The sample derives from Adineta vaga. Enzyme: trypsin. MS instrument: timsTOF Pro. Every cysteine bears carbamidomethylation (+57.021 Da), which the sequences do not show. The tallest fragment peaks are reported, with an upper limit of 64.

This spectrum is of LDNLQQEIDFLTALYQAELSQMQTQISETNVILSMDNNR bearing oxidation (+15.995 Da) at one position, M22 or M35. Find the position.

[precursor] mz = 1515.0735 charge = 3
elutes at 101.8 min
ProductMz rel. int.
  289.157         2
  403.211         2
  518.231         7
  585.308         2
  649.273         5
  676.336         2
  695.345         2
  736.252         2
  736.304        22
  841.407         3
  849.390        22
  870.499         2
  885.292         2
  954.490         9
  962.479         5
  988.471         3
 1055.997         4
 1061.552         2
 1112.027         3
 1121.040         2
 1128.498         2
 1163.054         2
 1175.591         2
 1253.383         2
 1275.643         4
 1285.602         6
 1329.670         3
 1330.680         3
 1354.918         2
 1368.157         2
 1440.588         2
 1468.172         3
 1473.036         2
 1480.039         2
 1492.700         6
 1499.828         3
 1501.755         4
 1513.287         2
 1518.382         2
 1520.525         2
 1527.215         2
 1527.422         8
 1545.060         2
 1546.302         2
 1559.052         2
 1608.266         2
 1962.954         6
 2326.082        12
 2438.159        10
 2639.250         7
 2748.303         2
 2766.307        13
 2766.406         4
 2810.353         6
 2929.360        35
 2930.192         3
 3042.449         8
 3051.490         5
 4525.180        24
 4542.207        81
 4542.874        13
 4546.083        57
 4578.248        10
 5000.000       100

The evidence from y6 at 736.304, y7 at 849.390 and b24 at 2810.353 fits M22 and not M35. Modification site M22, peptide LDNLQQEIDFLTALYQAELSQM(ox)QTQISETNVILSMDNNR.

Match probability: 99%
Ion assignments:
289.157 → y2
403.211 → y3
518.231 → y4
649.273 → y5
695.345 → b6-NH3
736.304 → y6
841.407 → b7
849.390 → y7
954.490 → b8
962.479 → y8
1061.552 → y9
1163.054 → y20++
1175.591 → y10
1329.670 → b11
1330.680 → b11 iso1
1492.700 → y13
1501.755 → b13
1962.954 → y17
2438.159 → y21
2748.303 → y24-H2O
2766.307 → y24
2810.353 → b24
2929.360 → y25
3042.449 → y26
3051.490 → b26